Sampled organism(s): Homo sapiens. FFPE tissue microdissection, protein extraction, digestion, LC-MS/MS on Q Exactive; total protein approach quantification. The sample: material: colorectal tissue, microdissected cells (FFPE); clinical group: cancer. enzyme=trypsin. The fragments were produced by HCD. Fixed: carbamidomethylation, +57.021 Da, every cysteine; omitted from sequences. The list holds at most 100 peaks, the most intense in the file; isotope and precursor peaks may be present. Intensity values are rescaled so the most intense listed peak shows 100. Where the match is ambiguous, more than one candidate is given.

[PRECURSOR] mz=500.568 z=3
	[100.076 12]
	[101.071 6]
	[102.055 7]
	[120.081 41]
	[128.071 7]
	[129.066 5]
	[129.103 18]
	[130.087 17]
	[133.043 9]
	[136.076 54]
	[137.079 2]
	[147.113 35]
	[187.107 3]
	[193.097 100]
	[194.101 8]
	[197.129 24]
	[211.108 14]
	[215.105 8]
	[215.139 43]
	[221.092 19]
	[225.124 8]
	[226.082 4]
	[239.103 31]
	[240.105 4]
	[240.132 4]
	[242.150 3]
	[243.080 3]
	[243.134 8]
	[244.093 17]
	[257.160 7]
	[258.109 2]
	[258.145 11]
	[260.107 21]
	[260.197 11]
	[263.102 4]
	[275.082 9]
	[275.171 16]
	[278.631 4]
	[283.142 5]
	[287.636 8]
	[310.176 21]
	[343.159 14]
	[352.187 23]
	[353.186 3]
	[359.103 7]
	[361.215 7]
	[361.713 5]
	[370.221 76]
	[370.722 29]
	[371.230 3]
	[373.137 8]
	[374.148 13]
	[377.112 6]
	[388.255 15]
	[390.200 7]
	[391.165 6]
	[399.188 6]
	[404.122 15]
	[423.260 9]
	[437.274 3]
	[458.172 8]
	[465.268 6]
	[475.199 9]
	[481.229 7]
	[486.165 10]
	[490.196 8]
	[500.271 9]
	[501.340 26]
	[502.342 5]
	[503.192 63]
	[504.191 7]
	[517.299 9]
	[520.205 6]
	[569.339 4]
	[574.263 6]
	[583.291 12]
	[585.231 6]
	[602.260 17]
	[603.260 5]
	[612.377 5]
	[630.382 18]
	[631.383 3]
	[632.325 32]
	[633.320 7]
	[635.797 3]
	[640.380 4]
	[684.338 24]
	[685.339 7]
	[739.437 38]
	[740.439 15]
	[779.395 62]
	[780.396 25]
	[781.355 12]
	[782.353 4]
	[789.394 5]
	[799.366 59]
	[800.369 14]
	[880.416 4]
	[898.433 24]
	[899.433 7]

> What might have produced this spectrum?
VCNEVVDTCLYK
Match probability: 99%
Could also be: nothing close

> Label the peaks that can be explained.
147.113,y1
310.176,y2
423.260,y3
583.291,y4
684.338,y5
799.366,y6
898.433,y7
260.107,b2
374.148,b3
503.192,b4
602.260,b5
129.103,y1-H2O
130.087,y1-NH3
781.355,y6-H2O
880.416,y7-H2O
486.165,b4-NH3
585.231,b5-NH3
475.199,a4
574.263,a5
343.159,internal NEV
359.103,internal DTC-H2O
377.112,internal DTC
404.122,internal CNE
490.196,internal DTCL
102.055,Imm-E
133.043,Imm-C(cam)
136.076,Imm-Y
137.079,Imm-Y iso1
504.191,b4 iso1
603.260,b5 iso1
685.339,y5 iso1
782.353,y6-H2O iso1
800.369,y6 iso1
899.433,y7 iso1

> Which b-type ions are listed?
b2, b3, b4 and b5.

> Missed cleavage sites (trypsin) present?
No missed cleavages.

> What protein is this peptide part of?
Protein phosphatase 1A (PPM1A, P35813), residues 267 to 278.

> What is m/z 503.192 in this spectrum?
Ion b4 is the peak at m/z 503.192: the first 4 residues (VCNE), charge 1+.